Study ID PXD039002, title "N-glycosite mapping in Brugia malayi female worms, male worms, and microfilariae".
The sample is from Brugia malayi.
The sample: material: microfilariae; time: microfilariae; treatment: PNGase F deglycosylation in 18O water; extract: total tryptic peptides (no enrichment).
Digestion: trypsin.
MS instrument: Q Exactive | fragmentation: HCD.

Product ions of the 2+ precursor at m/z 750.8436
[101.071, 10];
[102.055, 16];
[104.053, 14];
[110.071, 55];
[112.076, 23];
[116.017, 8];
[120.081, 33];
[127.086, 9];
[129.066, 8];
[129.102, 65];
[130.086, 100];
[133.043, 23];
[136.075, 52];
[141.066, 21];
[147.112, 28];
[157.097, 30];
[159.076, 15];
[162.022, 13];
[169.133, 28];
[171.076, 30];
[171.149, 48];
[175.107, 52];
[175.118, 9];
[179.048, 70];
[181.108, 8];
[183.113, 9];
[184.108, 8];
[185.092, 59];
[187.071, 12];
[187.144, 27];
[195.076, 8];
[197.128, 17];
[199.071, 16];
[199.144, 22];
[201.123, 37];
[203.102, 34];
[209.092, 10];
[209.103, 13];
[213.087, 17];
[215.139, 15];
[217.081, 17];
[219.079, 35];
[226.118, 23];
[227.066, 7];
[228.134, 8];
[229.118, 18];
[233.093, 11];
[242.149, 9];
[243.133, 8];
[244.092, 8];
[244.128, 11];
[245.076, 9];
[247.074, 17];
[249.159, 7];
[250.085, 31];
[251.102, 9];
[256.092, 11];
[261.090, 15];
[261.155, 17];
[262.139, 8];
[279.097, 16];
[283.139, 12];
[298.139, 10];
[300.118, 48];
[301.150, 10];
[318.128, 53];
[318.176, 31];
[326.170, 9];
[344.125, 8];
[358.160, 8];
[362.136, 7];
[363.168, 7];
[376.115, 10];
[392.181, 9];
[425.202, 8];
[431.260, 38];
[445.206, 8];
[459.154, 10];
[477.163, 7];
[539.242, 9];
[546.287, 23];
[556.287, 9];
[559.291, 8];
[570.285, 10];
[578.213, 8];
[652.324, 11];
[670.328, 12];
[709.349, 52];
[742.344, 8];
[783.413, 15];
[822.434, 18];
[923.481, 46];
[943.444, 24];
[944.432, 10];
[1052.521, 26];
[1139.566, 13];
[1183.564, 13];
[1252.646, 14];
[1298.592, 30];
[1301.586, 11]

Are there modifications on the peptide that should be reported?
No.

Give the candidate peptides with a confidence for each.
TTDMETIYDLGNK [good, 90%]

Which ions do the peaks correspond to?
147.112 → y1 +K
261.155 → y2 +N
318.176 → y3 +G
431.260 → y4 +L
546.287 → y5 +D
709.349 → y6 +Y
822.434 → y7 +I
923.481 → y8 +T
1052.521 → y9 +E
1183.564 → y10 +M
1298.592 → y11 +D
203.102 → b2 +TT
318.128 → b3 +D
578.213 → b5 +ME
129.102 → y1-H2O
130.086 → y1-NH3
244.128 → y2-NH3
301.150 → y3-NH3
185.092 → b2-H2O
300.118 → b3-H2O
175.107 → a2
344.125 → internal MET-H2O
362.136 → internal MET
376.115 → internal DME
392.181 → internal IYD
477.163 → internal TDME
102.055 → imm E
104.053 → imm M
136.075 → imm Y

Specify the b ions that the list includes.
b2, b3 and b5.

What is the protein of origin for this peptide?
RuvB-like helicase (Bma-ruvb-2, A0A1I9G102), residues 194 to 206.

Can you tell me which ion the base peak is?
Ion: y1-NH3. m/z: 130.086. Corresponds to the last residue (K), charge 1+ after loss of ammonia.